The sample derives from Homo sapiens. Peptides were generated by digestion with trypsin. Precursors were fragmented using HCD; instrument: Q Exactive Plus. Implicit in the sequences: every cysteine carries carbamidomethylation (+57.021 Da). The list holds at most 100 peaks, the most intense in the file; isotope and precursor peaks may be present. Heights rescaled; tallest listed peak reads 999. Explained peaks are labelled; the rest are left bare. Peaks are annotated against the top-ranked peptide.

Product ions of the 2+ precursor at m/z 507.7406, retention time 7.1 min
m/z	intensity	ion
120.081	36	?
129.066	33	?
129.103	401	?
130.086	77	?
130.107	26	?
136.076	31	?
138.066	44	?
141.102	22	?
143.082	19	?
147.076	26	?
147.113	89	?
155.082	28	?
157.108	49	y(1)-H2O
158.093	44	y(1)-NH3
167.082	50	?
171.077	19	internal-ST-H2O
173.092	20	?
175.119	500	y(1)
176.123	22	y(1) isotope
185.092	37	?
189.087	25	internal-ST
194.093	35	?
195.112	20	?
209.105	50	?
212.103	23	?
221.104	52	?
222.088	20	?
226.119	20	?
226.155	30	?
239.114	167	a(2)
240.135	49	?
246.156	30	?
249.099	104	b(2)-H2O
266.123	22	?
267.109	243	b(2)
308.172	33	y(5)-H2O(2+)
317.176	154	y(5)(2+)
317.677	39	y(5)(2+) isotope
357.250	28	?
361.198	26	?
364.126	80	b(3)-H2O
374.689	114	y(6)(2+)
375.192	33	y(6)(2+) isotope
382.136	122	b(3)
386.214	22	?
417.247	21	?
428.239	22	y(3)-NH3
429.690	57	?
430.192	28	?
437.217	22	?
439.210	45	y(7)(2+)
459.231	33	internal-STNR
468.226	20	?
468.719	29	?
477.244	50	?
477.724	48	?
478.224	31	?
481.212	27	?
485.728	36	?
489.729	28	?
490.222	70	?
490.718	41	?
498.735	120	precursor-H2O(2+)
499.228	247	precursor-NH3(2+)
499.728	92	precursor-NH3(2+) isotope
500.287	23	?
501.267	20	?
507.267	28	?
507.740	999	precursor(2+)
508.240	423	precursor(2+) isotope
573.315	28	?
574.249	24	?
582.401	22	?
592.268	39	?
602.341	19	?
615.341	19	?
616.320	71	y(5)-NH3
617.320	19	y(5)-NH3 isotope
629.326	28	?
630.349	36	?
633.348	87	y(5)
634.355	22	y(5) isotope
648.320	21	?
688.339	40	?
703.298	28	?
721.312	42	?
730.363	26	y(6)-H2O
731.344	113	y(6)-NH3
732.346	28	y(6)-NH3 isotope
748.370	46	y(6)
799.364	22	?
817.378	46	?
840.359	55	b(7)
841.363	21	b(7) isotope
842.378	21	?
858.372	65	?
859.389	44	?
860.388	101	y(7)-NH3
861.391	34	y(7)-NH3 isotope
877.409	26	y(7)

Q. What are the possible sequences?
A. HEDSTNRR (0.90)